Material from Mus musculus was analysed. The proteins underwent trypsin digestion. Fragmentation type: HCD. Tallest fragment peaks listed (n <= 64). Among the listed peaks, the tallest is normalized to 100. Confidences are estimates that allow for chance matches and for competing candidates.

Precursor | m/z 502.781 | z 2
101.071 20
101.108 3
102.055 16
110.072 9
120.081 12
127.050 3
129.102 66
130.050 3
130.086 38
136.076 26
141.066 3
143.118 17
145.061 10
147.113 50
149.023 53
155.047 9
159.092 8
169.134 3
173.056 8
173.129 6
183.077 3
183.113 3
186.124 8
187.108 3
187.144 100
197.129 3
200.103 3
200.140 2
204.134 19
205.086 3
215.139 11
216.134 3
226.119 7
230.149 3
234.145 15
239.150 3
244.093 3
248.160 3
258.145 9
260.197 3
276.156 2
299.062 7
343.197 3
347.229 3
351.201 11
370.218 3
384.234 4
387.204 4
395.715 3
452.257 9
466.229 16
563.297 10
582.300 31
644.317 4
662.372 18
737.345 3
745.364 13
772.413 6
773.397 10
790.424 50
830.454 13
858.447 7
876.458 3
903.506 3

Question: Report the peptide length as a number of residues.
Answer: It contains 8 residues.

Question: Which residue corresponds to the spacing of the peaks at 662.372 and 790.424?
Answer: That is a gap of 128.052, so it matches glutamine (Q) (residue mass 128.059).

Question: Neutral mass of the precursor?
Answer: 1003.547 Da, the result of (m/z minus 1.00728) times 2.

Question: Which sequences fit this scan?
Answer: TLQVRMEK
Estimated probability: 99%

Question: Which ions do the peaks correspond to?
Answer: a2 at 187.144 | y1-18 at 129.102 | y1 at 147.113 | y6 at 790.424 | y1-17 at 130.086 | immonium Q at 101.071 | y5 at 662.372 | immonium E at 102.055 | a7 at 830.454 | b2 at 215.139 | y4 at 563.297 | y6-17 at 773.397 | y2-18 at 258.145 | y7^2 at 452.257 | b7 at 858.447 | y6-18 at 772.413 | y6-17^2 at 387.204 | internal QVR at 384.234 | immonium K at 101.108 | b2-18 at 197.129 | y7 at 903.506 | y6^2 at 395.715 | b3 at 343.197 | y2 at 276.156